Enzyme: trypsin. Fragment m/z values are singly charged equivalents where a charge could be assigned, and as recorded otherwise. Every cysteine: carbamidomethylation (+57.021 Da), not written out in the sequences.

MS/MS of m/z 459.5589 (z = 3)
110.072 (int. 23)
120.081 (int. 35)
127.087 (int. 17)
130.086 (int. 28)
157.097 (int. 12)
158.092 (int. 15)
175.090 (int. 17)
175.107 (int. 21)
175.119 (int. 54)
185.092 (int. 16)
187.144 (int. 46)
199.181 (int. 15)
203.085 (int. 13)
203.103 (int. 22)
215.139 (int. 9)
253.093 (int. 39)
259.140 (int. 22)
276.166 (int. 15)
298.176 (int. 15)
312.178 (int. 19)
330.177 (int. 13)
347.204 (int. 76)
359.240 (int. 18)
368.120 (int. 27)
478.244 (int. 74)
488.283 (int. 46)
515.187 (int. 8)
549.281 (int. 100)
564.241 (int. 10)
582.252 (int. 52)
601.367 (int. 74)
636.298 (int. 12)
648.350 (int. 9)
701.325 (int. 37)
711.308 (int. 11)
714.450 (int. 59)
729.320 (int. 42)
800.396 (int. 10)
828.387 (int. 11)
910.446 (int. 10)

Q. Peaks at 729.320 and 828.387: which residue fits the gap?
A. The gap amounts to 99.067; the matching residue is valine (V) at residue mass 99.068.

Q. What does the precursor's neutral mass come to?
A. In daltons, 1375.655, from (m/z − 1.00728) × 3.

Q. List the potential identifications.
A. TLDHDFVAMATR
Estimated probability: 99%
Could also be: none

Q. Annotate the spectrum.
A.
imm. H: 110.072
imm. F: 120.081
y1-NH3: 158.092
internal-AM-CO: 175.090
y1: 175.119
a2: 187.144
internal-AM: 203.085
b2: 215.139
internal-DH: 253.093
y2-NH3: 259.140
y2: 276.166
y3-NH3: 330.177
y3: 347.204
internal-DHD: 368.120
y4: 478.244
internal-DHDF: 515.187
y5: 549.281
b5-H2O: 564.241
b5: 582.252
y6: 648.350
a6: 701.325
b6-H2O: 711.308
b6: 729.320
a7: 800.396
b7: 828.387
y8: 910.446